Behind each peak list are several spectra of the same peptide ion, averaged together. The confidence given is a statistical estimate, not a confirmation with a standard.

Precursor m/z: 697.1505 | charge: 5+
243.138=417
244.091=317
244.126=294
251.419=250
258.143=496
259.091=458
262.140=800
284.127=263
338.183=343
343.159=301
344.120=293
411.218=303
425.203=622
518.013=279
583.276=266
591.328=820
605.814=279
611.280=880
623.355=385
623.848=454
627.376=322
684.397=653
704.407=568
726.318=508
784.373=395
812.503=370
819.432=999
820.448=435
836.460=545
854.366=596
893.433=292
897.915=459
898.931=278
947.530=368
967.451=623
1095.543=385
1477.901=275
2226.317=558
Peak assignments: y2 (262.140); y3 (425.203); y4 (611.280); y5 (726.318); y6 (854.366); y7 (967.451); y8 (1095.543); y14++ (897.915); b5 (591.328); b6 (704.407); b7 (819.432); b8 (947.530); b11++ (623.355); y2-H2O (244.126); int(LE) (243.138); int(EN) (244.091); int(EE) (259.091); int(NDL) (343.159); int(NND) (344.120); b11++ 13C (623.848); b7 13C (820.448)
Putative peptide: RLASYLDKVQALEEANNDLENKIQDWYDK
Chance of being right: 90%
Formula: C153H237N41O52 | Bond coverage: 13 of 28 | Taxon: Homo sapiens | Order not fixed by the main ion series: R1-Y5, V9-A11, L12-A15, N16-N21, D28-K29

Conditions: Organism(s): Homo sapiens. Fragmentation technique: HCD.